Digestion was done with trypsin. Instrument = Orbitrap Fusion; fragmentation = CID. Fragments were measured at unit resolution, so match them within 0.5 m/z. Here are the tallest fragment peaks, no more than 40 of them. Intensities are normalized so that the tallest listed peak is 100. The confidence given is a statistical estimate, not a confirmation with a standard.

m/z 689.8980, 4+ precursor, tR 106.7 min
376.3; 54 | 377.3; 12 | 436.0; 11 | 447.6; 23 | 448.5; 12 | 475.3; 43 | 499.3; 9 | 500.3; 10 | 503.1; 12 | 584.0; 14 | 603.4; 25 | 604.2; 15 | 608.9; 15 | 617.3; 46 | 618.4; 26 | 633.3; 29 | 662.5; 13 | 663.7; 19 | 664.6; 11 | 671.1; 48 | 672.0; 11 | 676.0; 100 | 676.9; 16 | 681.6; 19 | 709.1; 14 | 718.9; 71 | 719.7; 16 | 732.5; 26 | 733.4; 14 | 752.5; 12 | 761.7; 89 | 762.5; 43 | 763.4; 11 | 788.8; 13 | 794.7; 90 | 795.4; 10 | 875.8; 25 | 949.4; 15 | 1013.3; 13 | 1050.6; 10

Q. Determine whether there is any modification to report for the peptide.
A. Yes, the peptide has a TMT 6/10/11-plex tag on the N-terminus, a TMT 6/10/11-plex tag on K7 and a TMT 6/10/11-plex tag on K17.

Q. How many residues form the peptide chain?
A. 17 residues in total.

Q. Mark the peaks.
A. y1+ +K(tmt) at 376.3, y2+ +V at 475.3, y3+ +Q at 603.4, y4+ +E at 732.5, y8++ at 617.3, y10++ +PS at 709.1, b5++ at 436.0, b7++ +LK(tmt) at 671.1, b8++ +P at 719.7, b11++ +SPQ at 875.8, b12++ +F at 949.4, b12+++ at 633.3, b13++ +Q at 1013.3, b15+++ +EQ at 761.7

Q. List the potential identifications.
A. (tmt)-FIQDHLK(tmt)PSPQFQEQVK(tmt), near certain

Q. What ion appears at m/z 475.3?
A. The peak at m/z 475.3 comes from y2+, that is, the last 2 residues (VK), charge 1+.

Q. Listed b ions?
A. b5, b7, b8, b11, b12, b13 and b15.